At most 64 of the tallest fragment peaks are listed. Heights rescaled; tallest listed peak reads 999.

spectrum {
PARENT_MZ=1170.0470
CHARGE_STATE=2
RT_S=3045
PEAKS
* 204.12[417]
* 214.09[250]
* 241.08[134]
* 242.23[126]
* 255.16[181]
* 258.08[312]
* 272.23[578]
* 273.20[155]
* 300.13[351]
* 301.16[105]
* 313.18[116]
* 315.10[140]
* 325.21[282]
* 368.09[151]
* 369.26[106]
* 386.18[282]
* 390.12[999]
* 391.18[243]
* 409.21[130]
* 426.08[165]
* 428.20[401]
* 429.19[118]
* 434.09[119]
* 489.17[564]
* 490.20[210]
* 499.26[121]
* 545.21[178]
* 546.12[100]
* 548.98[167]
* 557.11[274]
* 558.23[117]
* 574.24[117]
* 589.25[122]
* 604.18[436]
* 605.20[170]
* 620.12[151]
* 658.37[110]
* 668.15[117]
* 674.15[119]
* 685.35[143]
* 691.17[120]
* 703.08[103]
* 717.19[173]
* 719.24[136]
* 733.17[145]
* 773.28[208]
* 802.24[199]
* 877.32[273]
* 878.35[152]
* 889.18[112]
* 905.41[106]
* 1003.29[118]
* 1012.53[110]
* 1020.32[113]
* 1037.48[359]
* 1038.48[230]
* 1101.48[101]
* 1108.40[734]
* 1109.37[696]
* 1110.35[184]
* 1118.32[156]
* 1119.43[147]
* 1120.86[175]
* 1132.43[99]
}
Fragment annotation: 204.12 = y2; 390.12 = y4; 489.17 = y5; 604.18 = y6; 717.19 = y7; 877.32 = y8; 1037.48 = y9; 1108.40 = y10; 300.13 = b2; 428.20 = b3; 557.11 = b4; 685.35 = b5; 905.41 = b7; 1118.32 = b9; 315.10 = y3-18; 668.15 = b5-17; 1101.48 = b9-17; 272.23 = a2; 1020.32 = y9-17 or y18^2; 391.18 = y4 isotope; 429.19 = b3 isotope; 490.20 = y5 isotope; 558.23 = b4 isotope; 605.20 = y6 isotope; 878.35 = y8 isotope; 1038.48 = y9 isotope
Rank 1: WLQEQGYNVIAC[Carbamidomethyl]C[Carbamidomethyl]LDVGEGK - 99%
Modified residues: carbamidomethylation on C12 and carbamidomethylation on C13 | Calculated monoisotopic mass: 2338.0722 Da | Error: +3.1 ppm | Share of listed intensity explained: 55% | Bonds covered: 14 of 19 | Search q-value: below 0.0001 | Protein: Argininosuccinate synthase (argG, O34347) | Location: 23-42 | Protein's organism: Bacillus subtilis | Stretches of unproven order: W1-L2, G6-Y7, N8-V9, G17-E18, G19-K20

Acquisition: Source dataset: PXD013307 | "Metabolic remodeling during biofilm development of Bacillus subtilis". The analysed material came from Bacillus subtilis subsp. subtilis NCIB 3610 = ATCC 6051 = DSM 10. Sample conditions: strain: NCIB 3610; material: pellicle biofilm cells; time: 32 h. Cleavage enzyme: trypsin. Ion dissociation was performed by HCD. Low-resolution MS/MS; allow 0.5 m/z on fragment masses.